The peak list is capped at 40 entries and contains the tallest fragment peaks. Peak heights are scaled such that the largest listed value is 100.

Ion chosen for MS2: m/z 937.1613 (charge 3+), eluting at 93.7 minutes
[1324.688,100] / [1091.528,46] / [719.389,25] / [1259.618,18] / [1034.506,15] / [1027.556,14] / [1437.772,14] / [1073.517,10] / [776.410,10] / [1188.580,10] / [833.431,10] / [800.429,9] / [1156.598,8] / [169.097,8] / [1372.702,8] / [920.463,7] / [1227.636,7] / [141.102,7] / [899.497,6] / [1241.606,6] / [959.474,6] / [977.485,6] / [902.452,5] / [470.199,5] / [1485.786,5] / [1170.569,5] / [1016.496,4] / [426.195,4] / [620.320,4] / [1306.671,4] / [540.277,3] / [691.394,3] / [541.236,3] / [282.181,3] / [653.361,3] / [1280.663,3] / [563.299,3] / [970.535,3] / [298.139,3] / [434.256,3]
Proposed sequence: [+304.2071]-EEGVGGSGGGPALLPAEGAVFLTTYR
How sure: 99%
Modified residues: a TMTpro tag on the N-terminus | Order not shown by the fragments: T23-R26
Peak labels: int(PA-28) (141.102), int(PA) (169.097), int(PAL) (282.181), int(PAE) (298.139), int(PAEGA) (426.195), b1 (434.256), y4 (540.277), b2 (563.299), b3 (620.320), y5 (653.361), a4 (691.394), b4 (719.389), b5 (776.410), y6 (800.429), b6 (833.431), y7 (899.497), b7-18 (902.452), b7 (920.463), b8-18 (959.474), y8 (970.535), b8 (977.485), b9-18 (1016.496), y9 (1027.556), b9 (1034.506), b10-18 (1073.517), b10 (1091.528), y10 (1156.598), b11-18 (1170.569), b11 (1188.580), y11 (1227.636), b12-18 (1241.606), b12 (1259.618), y12-18 (1306.671), y12 (1324.688), b13 (1372.702), y13 (1437.772), b14 (1485.786)

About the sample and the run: Sample from Rattus norvegicus. Experimental condition: material: hippocampus; time: aged (70 weeks old at start); tmt mix: ethanol gavage and water gavage rats; fraction: 23. The peptides come from proteins digested with trypsin. Instrument: Q Exactive HF.